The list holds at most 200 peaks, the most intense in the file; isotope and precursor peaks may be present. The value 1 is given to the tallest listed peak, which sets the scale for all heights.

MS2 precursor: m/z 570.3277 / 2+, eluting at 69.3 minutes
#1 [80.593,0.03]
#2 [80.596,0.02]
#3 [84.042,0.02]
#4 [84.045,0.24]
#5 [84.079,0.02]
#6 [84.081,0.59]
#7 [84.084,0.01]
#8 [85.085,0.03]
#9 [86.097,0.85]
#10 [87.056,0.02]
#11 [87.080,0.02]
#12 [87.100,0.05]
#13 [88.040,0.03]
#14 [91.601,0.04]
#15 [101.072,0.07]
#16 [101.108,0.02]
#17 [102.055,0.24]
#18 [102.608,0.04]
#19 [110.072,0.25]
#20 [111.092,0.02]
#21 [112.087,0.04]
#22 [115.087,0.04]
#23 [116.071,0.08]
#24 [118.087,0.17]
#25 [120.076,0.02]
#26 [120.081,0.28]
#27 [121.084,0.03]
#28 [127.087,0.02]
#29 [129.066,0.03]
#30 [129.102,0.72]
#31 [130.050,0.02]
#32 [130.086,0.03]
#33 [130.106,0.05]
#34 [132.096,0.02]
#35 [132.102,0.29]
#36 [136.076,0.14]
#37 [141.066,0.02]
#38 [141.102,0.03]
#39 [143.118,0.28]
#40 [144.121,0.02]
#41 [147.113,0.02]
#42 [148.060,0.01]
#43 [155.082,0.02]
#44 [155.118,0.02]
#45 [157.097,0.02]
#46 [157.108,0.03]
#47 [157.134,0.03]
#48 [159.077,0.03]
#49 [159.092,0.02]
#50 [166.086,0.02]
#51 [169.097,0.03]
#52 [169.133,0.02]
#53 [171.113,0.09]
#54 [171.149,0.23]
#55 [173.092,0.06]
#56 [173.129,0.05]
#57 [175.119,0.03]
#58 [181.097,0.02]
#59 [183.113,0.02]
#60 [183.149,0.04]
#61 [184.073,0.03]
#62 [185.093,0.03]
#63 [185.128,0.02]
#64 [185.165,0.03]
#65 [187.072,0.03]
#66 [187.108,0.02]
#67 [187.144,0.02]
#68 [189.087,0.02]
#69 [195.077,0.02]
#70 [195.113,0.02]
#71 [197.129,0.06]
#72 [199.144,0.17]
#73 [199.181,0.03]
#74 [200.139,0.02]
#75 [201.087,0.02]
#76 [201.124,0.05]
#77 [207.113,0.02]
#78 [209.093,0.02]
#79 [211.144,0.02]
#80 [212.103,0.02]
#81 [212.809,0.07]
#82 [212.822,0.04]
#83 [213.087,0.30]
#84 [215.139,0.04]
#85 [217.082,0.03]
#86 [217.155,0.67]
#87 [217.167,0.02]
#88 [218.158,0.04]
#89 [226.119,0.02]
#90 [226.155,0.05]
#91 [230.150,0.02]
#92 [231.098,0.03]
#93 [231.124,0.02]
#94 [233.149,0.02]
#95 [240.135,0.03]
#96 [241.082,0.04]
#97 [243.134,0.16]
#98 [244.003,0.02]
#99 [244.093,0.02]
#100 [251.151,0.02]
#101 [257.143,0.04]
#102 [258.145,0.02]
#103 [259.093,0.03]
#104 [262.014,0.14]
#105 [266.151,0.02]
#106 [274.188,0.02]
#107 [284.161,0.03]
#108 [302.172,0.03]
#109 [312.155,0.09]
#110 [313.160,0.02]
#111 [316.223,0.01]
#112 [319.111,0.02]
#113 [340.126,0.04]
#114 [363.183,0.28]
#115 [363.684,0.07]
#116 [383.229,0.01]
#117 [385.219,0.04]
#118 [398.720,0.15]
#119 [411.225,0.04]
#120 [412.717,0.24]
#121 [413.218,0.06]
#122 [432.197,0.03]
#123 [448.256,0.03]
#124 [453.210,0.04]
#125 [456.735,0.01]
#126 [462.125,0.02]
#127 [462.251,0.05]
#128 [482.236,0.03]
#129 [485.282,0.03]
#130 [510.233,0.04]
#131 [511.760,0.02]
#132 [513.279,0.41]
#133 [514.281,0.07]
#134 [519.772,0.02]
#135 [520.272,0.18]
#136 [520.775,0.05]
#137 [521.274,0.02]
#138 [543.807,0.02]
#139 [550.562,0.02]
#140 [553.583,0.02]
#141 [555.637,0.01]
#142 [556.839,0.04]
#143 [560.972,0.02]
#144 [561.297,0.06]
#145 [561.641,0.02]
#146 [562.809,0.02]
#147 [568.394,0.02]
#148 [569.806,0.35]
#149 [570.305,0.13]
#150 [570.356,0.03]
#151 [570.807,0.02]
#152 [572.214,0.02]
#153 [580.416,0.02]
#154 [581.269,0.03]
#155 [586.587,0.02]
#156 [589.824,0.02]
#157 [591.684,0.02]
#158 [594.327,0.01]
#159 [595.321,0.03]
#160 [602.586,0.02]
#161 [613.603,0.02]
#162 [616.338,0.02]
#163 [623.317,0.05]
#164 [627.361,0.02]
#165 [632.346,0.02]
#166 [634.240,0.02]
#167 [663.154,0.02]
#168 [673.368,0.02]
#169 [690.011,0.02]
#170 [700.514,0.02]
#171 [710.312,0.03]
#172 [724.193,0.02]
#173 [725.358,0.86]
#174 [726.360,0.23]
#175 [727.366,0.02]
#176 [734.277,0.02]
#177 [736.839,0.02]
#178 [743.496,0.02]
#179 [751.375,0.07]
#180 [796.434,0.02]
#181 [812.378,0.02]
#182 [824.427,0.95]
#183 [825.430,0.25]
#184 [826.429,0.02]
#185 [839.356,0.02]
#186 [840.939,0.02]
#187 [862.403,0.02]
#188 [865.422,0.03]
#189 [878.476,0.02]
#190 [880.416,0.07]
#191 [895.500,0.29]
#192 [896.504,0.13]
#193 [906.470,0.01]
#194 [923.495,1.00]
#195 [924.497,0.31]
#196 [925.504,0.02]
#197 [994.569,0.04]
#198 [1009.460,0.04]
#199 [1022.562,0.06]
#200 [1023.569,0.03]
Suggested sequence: REVQPDVVVV 99%
Formula: C50H86N14O16
Calculated monoisotopic mass: 1138.6346 Da
Error: +5.5 ppm
Share of listed intensity explained: 45%
Bond coverage: 6 of 9
Measured neutral mass: 1138.641 Da
Stretches of unproven order: R1-V3, P5-D6
Marked peaks:
- y1, 118.09
- y2, 217.16
- y3, 316.22
- b3, 385.22
- b4, 513.28
- b6, 725.36
- b6(2+), 363.18
- b7, 824.43
- b7(2+), 412.72
- b8, 923.50
- b8(2+), 462.25
- b9, 1022.56
- y2-18, 199.14
- b8-17, 906.47
- a4, 485.28
- a7, 796.43
- a8, 895.50
- a9, 994.57
- internal-PDV, 312.16
- internal-PDVV, 411.23
- E-18 immonium, 84.05
- D immonium, 88.04
- Q immonium, 101.07
- E immonium, 102.06
- R-17 immonium, 112.09
- y2 M+1, 218.16
- internal-PDV M+1, 313.16
- b6(2+) M+1, 363.68
- b7(2+) M+1, 413.22
- b4 M+1, 514.28
- b6 M+1, 726.36
- b6 M+2, 727.37
- b7 M+1, 825.43
- b7 M+2, 826.43
- a8 M+1, 896.50
- b8 M+1, 924.50
- b8 M+2, 925.50
- b9 M+1, 1023.57

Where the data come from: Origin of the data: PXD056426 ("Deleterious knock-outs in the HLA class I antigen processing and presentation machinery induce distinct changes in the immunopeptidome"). Source species: Homo sapiens. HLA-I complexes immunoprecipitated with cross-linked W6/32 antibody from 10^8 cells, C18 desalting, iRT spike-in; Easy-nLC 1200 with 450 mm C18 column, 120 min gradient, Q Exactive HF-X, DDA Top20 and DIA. Recorded for this sample: strain: HAP1; material: cultured cells; extract: HLA class I immunopeptides (W6/32 immunoprecipitation). Digestion: none; peptides measured without protease treatment. Fragmentation type: HCD.